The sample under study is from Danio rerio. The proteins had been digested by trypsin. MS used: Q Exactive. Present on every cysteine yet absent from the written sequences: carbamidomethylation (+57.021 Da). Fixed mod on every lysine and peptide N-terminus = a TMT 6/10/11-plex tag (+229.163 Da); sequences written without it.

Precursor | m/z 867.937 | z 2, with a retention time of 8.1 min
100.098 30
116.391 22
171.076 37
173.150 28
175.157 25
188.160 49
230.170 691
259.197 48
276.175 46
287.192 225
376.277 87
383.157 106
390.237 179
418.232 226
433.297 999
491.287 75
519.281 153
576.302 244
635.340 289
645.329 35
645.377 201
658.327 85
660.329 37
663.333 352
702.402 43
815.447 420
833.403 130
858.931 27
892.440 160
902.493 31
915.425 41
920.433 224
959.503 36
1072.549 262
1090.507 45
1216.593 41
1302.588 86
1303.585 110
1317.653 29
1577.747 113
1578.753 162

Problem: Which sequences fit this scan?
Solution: GMTGSP(+15.99)GSP(+15.99)GPDGK (prob. 90%)

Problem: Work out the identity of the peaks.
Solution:
376.277 → y_1
433.297 → y_2
645.377 → y_4
702.402 → y_5
815.447 → y_6
959.503 → y_8
1072.549 → y_9
1216.593 → y_11
1317.653 → y_12
287.192 → b_1
418.232 → b_2
519.281 → b_3
576.302 → b_4
663.333 → b_5
833.403 → b_7
920.433 → b_8
1090.507 → b_10
1302.588 → b_12
645.329 → b_5-H2O
259.197 → a_1
390.237 → a_2
491.287 → a_3
635.340 → a_5
892.440 → a_8
858.931 → p-H2O^2
171.076 → P(+15.99)G internal
383.157 → P(+15.99)GPD internal
230.170 → tag ion
1303.585 → b_12 M+1

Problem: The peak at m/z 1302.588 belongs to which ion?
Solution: The peak at m/z 1302.588 is the ion b_12, which here means the first 12 residues (GMTGSPGSPGPD), charge 1+.

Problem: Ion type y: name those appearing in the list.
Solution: y1, y2, y4, y5, y6, y8, y9, y11 and y12.

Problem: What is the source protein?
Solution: Chihuahua (col1a1a, Q6U1J5), residues 523 to 536.